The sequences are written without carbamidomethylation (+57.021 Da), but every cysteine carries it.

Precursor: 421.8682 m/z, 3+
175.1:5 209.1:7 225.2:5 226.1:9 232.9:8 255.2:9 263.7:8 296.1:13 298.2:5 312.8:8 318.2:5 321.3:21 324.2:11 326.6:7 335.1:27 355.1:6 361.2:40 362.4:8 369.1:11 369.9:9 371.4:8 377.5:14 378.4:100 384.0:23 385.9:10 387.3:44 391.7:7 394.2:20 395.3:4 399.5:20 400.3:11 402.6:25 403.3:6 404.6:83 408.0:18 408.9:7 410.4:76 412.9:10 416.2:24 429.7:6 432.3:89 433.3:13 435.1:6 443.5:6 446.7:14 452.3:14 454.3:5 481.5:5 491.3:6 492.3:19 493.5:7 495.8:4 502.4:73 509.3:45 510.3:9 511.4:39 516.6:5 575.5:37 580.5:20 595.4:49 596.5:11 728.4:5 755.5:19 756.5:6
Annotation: y1 (175.1), b2-H2O (225.2), b2-NH3 (226.1), b4++ (255.2), b5++ (335.1), y3 (361.2), y3 isotope (362.4), y6++ (378.4), prec-H2O+++ (416.2), y4 (432.3), y4 isotope (433.3), y7++ (446.7), b7++ (452.3), b4-H2O (491.3), b4-NH3 (492.3), b4-NH3 isotope (493.5), b8++ (495.8), b4 (509.3), b4 isotope (510.3), y8++ (511.4), y9++ (575.5), y5 (595.4), y5 isotope (596.5), y6 (755.5), y6 isotope (756.5)
Top candidate: NKEHCYASVR (0.99)
Modifications: only the fixed ones
Elemental formula: C52H82N18O17S
Calculated monoisotopic mass: 1262.5826 Da
Intensity explained: 49%
Stretches of unproven order: none

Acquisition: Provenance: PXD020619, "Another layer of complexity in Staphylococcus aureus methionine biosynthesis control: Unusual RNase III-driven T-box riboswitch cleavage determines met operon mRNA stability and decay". The sample was taken from Staphylococcus aureus subsp. aureus str. Newman. Conditions of this sample: strain: Newman; material: cells; medium: chemically defined medium without methionine; treatment: methionine addition after methionine deprivation; dose: 10 mM methionine; time: 240 min after methionine addition; method: Orbitrap Elite, label-free. Protease used: trypsin. The method of fragmentation was CID. Fragment m/z values are accurate only to about 0.5.